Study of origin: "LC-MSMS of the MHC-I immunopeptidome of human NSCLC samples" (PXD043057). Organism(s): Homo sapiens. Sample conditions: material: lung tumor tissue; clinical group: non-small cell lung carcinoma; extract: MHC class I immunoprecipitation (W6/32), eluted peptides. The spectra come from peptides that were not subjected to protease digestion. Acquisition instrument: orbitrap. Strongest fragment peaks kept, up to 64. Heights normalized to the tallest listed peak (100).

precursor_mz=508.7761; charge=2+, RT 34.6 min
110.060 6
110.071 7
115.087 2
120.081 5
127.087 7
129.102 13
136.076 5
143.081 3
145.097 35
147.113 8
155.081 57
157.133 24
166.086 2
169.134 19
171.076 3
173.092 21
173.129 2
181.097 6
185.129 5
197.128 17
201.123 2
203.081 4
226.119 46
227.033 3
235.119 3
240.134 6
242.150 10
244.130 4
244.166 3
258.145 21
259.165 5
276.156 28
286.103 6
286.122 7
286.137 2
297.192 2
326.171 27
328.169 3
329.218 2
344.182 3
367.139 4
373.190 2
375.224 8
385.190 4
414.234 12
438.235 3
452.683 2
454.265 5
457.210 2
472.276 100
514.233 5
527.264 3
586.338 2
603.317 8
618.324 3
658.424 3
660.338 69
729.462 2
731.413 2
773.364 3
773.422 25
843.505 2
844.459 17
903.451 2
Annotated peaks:
y1	147.11
y2	276.16
y3	375.22
y4	472.28
y5	603.32
y6	660.34
y7	773.42
y8	844.46
b2	173.09
b3	244.13
b5	414.23
y1-H2O	129.10
y2-H2O	258.15
y4-H2O	454.27
b2-H2O	155.08
b3-H2O	226.12
b6-H2O	527.26
a2	145.10
int AI-CO	157.13
int PV-CO	169.13
int AI	185.13
int PV	197.13
int AIG	242.15
int GMP	286.12
int PVE	326.17
int MPV	328.17
int AIGM	373.19
int GMPV	385.19
int MPVE	457.21
Peptide: ATAIGMPVEK (0.99)
Molecular formula: C44H77N11O14S
Calculated monoisotopic mass: 1015.5372 Da
Share of listed intensity explained: 83%
Bonds covered: 8 of 9
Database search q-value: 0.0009
Source protein: Major facilitator superfamily domain-containing protein 10 (MFSD10, Q14728)
Protein's organism: Homo sapiens
Precursor neutral mass: 1015.538 Da
Order not shown by the fragments: A1-T2